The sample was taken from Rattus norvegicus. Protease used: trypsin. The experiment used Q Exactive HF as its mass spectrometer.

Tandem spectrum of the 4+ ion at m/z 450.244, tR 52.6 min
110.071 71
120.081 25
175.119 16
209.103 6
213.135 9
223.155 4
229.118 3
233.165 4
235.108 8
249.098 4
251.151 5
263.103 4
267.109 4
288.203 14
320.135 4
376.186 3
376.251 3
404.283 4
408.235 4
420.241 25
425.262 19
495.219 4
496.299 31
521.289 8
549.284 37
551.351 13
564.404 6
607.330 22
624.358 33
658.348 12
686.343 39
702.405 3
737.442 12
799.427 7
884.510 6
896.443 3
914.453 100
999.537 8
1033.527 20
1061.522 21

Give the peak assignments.
175.119 [y_1], 288.203 [y_2], 425.262 [y_3], 213.135 [y_3++], 496.299 [y_4], 624.358 [y_5], 737.442 [y_6], 884.510 [y_7], 999.537 [y_8], 420.241 [b_1], 549.284 [b_2], 686.343 [b_3], 799.427 [b_4], 914.453 [b_5], 1061.522 [b_6], 408.235 [y_3-NH3], 607.330 [y_5-NH3], 896.443 [b_5-H2O], 521.289 [a_2], 658.348 [a_3], 1033.527 [a_6], 209.103 [int AH], 223.155 [int HL-CO], 229.118 [int LD], 235.108 [int DF-CO], 249.098 [int EH-H2O], 251.151 [int HL], 263.103 [int DF], 267.109 [int EH], 376.186 [int LDF], 495.219 [int EHLD], 110.071 [immonium H], 120.081 [immonium F]

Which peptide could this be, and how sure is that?
[TMTpro]-DEHLDFIQAHLR
P(correct): 0.99
Runners-up: n/a